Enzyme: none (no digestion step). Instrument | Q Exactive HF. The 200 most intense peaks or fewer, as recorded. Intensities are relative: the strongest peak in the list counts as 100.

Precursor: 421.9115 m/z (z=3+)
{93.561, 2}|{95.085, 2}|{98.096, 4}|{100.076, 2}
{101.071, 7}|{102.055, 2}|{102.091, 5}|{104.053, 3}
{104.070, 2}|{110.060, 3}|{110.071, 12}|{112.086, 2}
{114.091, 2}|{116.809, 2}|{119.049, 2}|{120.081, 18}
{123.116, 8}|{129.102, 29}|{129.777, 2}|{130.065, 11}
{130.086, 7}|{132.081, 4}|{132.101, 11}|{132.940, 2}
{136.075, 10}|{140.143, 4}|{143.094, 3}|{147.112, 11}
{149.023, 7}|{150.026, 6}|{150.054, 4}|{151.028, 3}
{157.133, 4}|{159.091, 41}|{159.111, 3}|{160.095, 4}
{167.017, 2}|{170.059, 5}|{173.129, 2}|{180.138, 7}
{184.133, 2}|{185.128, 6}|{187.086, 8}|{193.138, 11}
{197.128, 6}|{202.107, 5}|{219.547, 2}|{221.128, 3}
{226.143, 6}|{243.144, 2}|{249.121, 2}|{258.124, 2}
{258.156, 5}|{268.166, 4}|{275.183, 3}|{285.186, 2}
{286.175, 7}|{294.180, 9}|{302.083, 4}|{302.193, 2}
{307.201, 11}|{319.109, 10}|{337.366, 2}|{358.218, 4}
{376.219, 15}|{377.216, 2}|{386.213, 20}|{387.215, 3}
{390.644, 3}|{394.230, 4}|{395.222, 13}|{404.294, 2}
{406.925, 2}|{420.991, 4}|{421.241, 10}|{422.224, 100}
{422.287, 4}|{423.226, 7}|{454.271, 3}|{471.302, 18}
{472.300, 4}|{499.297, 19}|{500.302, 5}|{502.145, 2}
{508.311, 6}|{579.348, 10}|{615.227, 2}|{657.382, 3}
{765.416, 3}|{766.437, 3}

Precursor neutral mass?
It is 1262.713 Da, since (m/z − 1.00728) × 3 gives that value.

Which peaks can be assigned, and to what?
159.091 -> Imm-W | 129.102 -> y1-H2O | 386.213 -> b3 | 499.297 -> b4 | 120.081 -> Imm-F | 471.302 -> a4 | 147.112 -> y1 | 579.348 -> y5 | 294.180 -> y2 | 130.086 -> y1-NH3 | 101.071 -> Imm-Q | 286.175 -> int ALT | 508.311 -> y4 | 258.156 -> b2 | 500.302 -> b4 iso1 | 160.095 -> Imm-W iso1 | 268.166 -> int ALT-H2O | 358.218 -> a3 | 387.215 -> b3 iso1 | 377.216 -> y3-H2O | 112.086 -> Imm-R-NH3

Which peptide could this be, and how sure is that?
1. RTQLWALTFK: secure, 99%

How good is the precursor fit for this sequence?
By calculation the m/z is 421.9118, which means an error of -0.7 ppm.

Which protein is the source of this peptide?
Mediator of RNA polymerase II transcription subunit 23 (MED23, Q9ULK4), residues 111 to 120.

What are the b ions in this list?
b2, b3 and b4.

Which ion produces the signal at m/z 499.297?
m/z 499.297 represents b4, namely the first 4 residues (RTQL), charge 1+.